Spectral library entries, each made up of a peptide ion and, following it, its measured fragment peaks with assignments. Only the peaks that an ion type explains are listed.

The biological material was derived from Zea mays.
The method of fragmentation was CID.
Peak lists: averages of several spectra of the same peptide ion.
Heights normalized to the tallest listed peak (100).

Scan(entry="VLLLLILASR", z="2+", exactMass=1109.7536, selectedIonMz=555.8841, Mz=np.array([1011.6836, 898.5984, 785.5159, 654.4116, 559.3467, 446.2721, 440.3235, 439.3276]), relInt=np.array([5, 50, 100, 22, 23, 18, 8, 16]), assignment=["y9", "y8", "y7", "y6-18", "y5", "y4", "b4 isotope", "b4"])
How sure: very strong

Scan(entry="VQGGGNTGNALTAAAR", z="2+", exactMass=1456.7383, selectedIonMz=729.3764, Mz=np.array([1230.6047, 1173.5804, 1116.5590, 1059.5363, 945.4983, 856.3864, 844.4512, 787.4294, 785.3441, 768.3181, 720.8546, 720.3575, 679.8313, 673.3857, 670.8292, 615.8023, 614.2752, 606.7973, 602.3526, 596.2710, 513.2322, 496.2051, 489.2673, 388.2247, 317.1870, 285.1465, 228.1270]), relInt=np.array([100, 25, 20, 23, 50, 22, 95, 28, 16, 9, 65, 37, 71, 47, 17, 49, 23, 15, 41, 8, 21, 16, 50, 20, 27, 14, 21]), assignment=["y14", "y13", "y12", "y11", "y10", "b10", "y9", "y8", "b9", "b9-17", "p-17^2+", "p-18^2+", "y15^2+", "y7", "y15-18^2+", "y14^2+", "b7", "y14-18^2+", "y6", "b7-18", "b6", "b6-17", "y5", "y4", "y3", "b3", "b2"])
How sure: very strong

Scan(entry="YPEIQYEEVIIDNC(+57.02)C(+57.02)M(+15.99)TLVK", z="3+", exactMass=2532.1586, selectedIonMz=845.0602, Mz=np.array([1269.5426, 1264.5850, 1156.4617, 1151.5096, 1052.4432, 1041.4445, 927.3905, 923.4028, 795.3582, 794.3670, 767.3711, 635.2785, 631.2994, 607.3340, 521.2262]), relInt=np.array([43, 55, 100, 82, 95, 34, 42, 23, 20, 30, 57, 54, 28, 26, 20]), assignment=["y10", "b10", "y9", "b9", "b8", "y8", "y7", "b7", "b6 isotope", "b6", "y6", "y10^2+", "b5", "y5", "y8^2+"])
How sure: very strong

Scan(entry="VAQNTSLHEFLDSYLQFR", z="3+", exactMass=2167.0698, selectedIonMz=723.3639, Mz=np.array([1041.5186, 1034.9946, 999.4736, 990.9621, 935.9474, 935.4479, 928.4430, 827.8994, 813.4155, 726.3804, 717.3471, 563.3225, 450.2386]), relInt=np.array([37, 66, 80, 75, 100, 77, 86, 23, 57, 52, 68, 64, 43]), assignment=["y8", "y17^2+", "y16^2+", "y16-17^2+", "y15^2+ isotope", "y15^2+", "y7", "y13^2+", "y6", "y5", "p-18^3+", "y4", "y3"])
How sure: very strong